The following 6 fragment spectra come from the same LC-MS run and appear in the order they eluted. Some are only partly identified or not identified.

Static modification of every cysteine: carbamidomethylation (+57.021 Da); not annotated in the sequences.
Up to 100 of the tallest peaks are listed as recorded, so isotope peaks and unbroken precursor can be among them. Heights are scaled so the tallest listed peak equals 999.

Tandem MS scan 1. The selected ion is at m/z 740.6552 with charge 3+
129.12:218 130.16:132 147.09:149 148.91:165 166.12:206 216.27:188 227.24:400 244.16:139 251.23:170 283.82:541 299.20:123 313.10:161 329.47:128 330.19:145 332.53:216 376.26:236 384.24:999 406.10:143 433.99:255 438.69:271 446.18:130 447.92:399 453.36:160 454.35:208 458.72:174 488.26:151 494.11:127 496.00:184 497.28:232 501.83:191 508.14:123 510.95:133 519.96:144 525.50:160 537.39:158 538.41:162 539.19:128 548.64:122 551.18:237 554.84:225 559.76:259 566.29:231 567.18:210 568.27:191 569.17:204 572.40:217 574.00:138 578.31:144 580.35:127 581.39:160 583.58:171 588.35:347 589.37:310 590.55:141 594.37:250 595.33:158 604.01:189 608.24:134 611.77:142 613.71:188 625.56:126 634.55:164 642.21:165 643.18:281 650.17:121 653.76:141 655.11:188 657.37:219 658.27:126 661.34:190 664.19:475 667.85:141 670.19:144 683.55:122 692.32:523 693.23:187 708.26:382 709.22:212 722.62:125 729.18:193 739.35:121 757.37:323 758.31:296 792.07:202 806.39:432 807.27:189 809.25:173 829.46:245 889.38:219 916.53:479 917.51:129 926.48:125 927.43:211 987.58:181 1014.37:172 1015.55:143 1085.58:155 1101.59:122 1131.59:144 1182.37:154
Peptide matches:
1) RSAS(ph)PINTNNASGDS(ph)PDTKK, 0.95
Explained peaks:
129.12 a(1) or y(1)-H2O
147.09 y(1)
244.16 b(2)
376.26 y(3)
384.24 b(4)-H3PO4
554.84 b(11)-H3PO4++
588.35 y(5)
594.37 b(6)-H3PO4
604.01 b(11)++
657.37 y(6)-H3PO4 or y(12)++
692.32 b(6)
693.23 b(6) M+1
708.26 precursor-H3PO4+++
806.39 b(7)
807.27 b(7) M+1
829.46 y(8)-H3PO4
889.38 b(8)-H2O
916.53 y(9)-H3PO4
917.51 y(9)-H3PO4 M+1
927.43 y(8)
1014.37 y(9)
1085.58 y(10)

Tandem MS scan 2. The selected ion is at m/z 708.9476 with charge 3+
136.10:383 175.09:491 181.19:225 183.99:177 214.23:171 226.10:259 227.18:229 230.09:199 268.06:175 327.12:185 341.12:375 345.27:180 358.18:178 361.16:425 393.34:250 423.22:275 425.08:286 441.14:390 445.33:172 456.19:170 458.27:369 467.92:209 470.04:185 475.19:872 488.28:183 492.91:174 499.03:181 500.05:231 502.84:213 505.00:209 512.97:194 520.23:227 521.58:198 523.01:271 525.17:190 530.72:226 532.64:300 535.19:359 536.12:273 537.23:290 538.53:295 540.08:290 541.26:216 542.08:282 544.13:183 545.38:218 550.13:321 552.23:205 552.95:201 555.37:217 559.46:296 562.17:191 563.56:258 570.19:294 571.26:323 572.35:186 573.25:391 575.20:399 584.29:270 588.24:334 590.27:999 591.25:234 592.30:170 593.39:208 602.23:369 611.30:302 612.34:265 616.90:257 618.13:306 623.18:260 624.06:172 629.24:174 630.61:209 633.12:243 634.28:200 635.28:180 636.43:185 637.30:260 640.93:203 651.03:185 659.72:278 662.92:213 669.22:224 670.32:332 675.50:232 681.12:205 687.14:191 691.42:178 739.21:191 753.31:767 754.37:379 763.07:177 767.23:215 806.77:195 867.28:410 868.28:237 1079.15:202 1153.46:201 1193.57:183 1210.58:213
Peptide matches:
1) ENDDNVNNGGDNNYDNGER, 0.99
Explained peaks:
136.10 immonium Y
175.09 y(1)
181.19 y(3)++
226.10 b(2)-H2O
341.12 b(3)-H2O
361.16 y(3)
475.19 y(4)
570.19 b(5)-H2O
588.24 b(5)
590.27 y(5)
591.25 y(5) M+1
662.92 y(12)++
669.22 b(6)-H2O
753.31 y(6)
754.37 y(6) M+1
867.28 y(7)
868.28 y(7) M+1
1153.46 y(10)

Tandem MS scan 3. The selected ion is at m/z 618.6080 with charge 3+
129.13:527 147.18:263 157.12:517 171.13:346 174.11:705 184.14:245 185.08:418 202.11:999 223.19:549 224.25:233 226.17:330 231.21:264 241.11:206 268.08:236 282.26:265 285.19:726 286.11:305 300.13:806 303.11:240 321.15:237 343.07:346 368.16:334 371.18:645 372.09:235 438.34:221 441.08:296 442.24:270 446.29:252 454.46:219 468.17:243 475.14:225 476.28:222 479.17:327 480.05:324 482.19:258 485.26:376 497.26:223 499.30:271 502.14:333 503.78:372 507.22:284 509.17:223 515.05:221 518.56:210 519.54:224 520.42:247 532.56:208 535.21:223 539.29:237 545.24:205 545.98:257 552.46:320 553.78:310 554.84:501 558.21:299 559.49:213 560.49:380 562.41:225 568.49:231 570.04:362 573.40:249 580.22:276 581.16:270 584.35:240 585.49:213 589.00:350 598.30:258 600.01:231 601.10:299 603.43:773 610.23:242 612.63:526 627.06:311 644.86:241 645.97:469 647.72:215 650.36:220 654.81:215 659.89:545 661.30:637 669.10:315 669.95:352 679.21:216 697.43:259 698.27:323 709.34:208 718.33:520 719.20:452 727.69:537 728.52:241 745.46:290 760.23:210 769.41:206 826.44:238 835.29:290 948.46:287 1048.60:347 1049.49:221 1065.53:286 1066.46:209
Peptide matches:
1) NSTPSDASS(ph)TKNTDHIV, 0.40
2) NSTPSDAS(ph)STKNTDHIV, 0.30
3) NSTPSDASST(ph)KNTDHIV, 0.25
Same sequence; the site is what is uncertain.
Explained peaks for the leading candidate:
174.11 a(2)
184.14 b(2)-H2O
202.11 b(2)
231.21 y(2)
303.11 b(3)
368.16 y(3)
584.35 y(5)
612.63 precursor-H2O+++
627.06 y(11)++
698.27 y(6)
727.69 y(13)++ or y(14)-H3PO4++
760.23 b(8)
826.44 y(7)

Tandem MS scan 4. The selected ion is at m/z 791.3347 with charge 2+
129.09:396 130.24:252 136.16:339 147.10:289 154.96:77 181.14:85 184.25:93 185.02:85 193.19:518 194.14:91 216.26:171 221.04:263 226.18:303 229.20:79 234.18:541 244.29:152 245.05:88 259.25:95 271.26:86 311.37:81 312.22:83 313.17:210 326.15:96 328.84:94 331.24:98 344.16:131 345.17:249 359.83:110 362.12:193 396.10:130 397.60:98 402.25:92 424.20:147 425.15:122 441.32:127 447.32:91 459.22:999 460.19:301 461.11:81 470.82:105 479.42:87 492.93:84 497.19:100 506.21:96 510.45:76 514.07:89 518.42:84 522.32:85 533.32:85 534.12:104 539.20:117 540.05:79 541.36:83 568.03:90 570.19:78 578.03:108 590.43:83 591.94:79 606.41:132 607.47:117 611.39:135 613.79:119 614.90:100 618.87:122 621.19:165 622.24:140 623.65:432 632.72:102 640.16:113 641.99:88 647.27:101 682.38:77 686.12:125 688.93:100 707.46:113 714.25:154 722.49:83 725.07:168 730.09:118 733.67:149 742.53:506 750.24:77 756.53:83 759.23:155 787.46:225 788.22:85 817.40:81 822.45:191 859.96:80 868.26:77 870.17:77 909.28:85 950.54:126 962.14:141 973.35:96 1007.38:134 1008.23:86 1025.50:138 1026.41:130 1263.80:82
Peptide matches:
1) GYES(ph)DKDTFPQSK, 0.99
Explained peaks:
129.09 y(1)-H2O
136.16 immonium Y
147.10 y(1)
193.19 a(2)
221.04 b(2)
234.18 y(2)
344.16 y(3)-H2O
345.17 y(3)-NH3 or y(6)-H2O++
362.12 y(3)
459.22 y(4)
460.19 y(4) M+1
533.32 y(9)++
534.12 b(5)-H3PO4
606.41 y(5)
707.46 y(6)
742.53 precursor-H3PO4++
822.45 y(7)
950.54 y(8)
1025.50 b(9)-H3PO4

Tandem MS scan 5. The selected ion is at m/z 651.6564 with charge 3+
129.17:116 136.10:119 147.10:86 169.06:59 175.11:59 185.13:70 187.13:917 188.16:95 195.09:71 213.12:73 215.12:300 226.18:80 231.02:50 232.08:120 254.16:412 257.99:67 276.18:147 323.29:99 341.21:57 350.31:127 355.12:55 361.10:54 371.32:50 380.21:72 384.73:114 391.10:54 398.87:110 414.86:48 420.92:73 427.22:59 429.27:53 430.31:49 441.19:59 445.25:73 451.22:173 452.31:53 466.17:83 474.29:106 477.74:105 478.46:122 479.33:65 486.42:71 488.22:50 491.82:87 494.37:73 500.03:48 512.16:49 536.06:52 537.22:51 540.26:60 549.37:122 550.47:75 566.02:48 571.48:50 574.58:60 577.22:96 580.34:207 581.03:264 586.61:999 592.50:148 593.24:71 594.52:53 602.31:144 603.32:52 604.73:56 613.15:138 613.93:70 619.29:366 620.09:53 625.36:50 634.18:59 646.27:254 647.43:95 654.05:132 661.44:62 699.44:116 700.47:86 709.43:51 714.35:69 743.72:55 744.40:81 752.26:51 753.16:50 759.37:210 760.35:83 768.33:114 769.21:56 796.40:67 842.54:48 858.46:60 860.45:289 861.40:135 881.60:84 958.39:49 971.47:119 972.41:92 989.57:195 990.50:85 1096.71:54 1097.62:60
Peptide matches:
1) RPS(ph)QPLNTLS(ph)PKLEGR, 0.98
Explained peaks:
129.17 a(1)
175.11 y(1)
215.12 y(2)-NH3
226.18 a(2) or b(4)-H3PO4++
232.08 y(2)
254.16 b(2)
350.31 y(6)++
380.21 b(6)++
384.73 y(7)-H3PO4++
451.22 b(4)-H3PO4
452.31 b(4)-H3PO4 M+1
474.29 y(4)
491.82 y(9)-H3PO4++
602.31 y(5)
603.32 y(5) M+1
619.29 precursor-H3PO4+++
646.27 b(5)
647.43 b(5) M+1
661.44 b(6)-H3PO4
699.44 y(6)
759.37 b(6)
760.35 b(6) M+1
989.57 b(9)-H3PO4
990.50 b(9)-H3PO4 M+1
1096.71 y(10)-H3PO4

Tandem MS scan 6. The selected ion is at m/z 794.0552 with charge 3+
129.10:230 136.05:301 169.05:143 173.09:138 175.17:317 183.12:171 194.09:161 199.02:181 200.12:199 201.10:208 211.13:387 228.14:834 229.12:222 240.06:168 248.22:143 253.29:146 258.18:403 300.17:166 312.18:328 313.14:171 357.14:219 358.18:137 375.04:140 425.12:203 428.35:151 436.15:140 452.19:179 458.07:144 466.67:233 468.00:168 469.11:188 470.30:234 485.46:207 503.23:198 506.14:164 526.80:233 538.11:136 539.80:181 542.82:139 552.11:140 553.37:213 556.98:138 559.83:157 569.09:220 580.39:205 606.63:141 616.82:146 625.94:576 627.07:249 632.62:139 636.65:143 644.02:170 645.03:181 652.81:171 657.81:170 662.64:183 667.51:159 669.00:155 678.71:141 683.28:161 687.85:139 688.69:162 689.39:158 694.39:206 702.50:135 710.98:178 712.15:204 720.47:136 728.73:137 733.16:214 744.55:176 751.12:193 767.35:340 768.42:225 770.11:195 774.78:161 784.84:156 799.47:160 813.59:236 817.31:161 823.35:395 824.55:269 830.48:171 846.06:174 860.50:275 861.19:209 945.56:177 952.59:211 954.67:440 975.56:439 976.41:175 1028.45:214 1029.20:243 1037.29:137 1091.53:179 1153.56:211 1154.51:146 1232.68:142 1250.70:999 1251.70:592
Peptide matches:
1) VQFSTSVLST(ph)PSNEGNNLIHR, 0.80
2) VQFSTSVLS(ph)TPSNEGNNLIHR, 0.15
Same sequence; the site is what is uncertain.
Explained peaks for the leading candidate:
175.17 y(1)
200.12 a(2)
211.13 b(2)-NH3
228.14 b(2)
312.18 y(2)
625.94 y(11)++
657.81 b(12)++
667.51 y(12)-H3PO4++
710.98 y(13)-H3PO4++
767.35 y(14)-H3PO4++
823.35 y(7)
824.55 y(7) M+1
952.59 y(8)
954.67 y(18)-H3PO4++
1153.56 y(10)
1154.51 y(10) M+1
1250.70 y(11)
1251.70 y(11) M+1

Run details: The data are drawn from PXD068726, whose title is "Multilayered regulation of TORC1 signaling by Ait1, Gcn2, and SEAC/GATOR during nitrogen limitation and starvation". Material from Saccharomyces cerevisiae was analysed. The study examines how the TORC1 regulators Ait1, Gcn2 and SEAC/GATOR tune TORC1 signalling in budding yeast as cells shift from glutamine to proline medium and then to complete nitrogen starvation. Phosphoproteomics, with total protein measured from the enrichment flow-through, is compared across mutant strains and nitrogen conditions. Protein digestion was performed with trypsin. Instrument: Orbitrap Fusion Lumos. MS2 resolution: low (0.5 m/z tolerance).